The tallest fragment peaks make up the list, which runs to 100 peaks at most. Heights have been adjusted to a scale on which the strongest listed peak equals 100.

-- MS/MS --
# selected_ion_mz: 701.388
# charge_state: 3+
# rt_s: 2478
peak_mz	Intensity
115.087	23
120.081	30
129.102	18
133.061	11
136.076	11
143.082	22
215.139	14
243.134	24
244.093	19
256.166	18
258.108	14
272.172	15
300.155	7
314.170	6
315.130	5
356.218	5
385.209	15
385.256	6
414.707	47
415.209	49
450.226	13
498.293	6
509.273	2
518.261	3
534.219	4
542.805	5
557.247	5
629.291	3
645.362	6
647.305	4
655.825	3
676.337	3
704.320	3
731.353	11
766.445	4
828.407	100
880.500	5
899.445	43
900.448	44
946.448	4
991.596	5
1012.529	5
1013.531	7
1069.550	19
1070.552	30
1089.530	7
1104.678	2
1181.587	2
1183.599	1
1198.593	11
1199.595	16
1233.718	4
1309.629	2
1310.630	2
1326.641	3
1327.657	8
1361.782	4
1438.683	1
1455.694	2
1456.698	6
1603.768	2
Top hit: DQVDIAVQELLQLKAQYK
Confidence: 90%
Formula: C94H156N24O30
Matched intensity: 10%
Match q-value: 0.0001
Protein match: Bifunctional glutamate/proline--tRNA ligase (EPRS1, P07814)
Location: 926-943
Taxon: Homo sapiens
Neutral mass: 2101.142 Da
Order not shown by the fragments: D1-Q2, D4-I5, A6-V7, L11-K14, A15-K18
Fragment matches: 129.10 is y(1)-H2O, 136.08 is Y immonium, 244.09 is b(2), 509.27 is y(4), 766.45 is y(13)++, 880.50 is y(15)++, 991.60 is y(8), 1104.68 is y(9), 1233.72 is y(10), 1361.78 is y(11)

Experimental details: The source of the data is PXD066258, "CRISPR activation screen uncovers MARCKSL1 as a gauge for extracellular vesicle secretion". This sample is of Homo sapiens origin. Cleaved with trypsin. The method of fragmentation was HCD.